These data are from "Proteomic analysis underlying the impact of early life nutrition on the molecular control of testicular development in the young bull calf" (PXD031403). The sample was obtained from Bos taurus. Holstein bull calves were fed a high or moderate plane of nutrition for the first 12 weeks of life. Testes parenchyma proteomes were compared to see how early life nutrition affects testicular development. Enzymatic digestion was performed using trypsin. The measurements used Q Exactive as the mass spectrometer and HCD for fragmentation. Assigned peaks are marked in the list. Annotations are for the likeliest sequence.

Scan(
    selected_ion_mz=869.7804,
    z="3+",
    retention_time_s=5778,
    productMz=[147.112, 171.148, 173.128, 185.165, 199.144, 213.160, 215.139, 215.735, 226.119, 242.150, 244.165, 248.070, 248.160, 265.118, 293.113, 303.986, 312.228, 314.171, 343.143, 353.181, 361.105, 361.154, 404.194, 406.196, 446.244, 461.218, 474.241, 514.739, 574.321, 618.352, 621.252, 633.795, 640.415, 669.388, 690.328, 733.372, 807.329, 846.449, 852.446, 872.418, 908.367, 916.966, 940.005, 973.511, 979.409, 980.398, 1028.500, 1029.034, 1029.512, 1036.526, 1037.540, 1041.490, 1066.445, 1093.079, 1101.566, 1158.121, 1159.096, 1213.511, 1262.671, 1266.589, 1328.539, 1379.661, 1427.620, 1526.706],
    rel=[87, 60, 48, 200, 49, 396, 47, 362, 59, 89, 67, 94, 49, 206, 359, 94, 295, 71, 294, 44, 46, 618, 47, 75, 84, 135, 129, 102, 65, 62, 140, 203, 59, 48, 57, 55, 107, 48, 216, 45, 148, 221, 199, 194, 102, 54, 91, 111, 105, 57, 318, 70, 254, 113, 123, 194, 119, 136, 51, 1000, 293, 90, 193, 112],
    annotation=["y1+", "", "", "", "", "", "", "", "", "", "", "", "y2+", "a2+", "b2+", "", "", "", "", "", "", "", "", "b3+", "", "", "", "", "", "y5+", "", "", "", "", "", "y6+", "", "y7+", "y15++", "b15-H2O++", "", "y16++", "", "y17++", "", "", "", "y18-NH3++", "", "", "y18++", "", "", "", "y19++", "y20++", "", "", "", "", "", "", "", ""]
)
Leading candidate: YELQQLEGSSDRILELDQELTK
Posterior probability: 99%
PTMs: none | Formula: C112H183N29O42 | Calculated monoisotopic mass: 2606.3075 Da | Precursor mass error: +4.5 ppm | Bond coverage: 11 of 21 | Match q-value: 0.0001 | Taxon: Bos taurus | Residues the ladder does not order: Y1-E2, G8-E15, Q18-L20
Probably mixed in: C(cam)SLLPQDMMSYIGPK/2 at m/z 870.41, with y2+ at 244.165 | b2+ at 248.070 | b3+ at 361.154 | b4+ at 474.241 | y11+ at 1266.589 | y12+ at 1379.661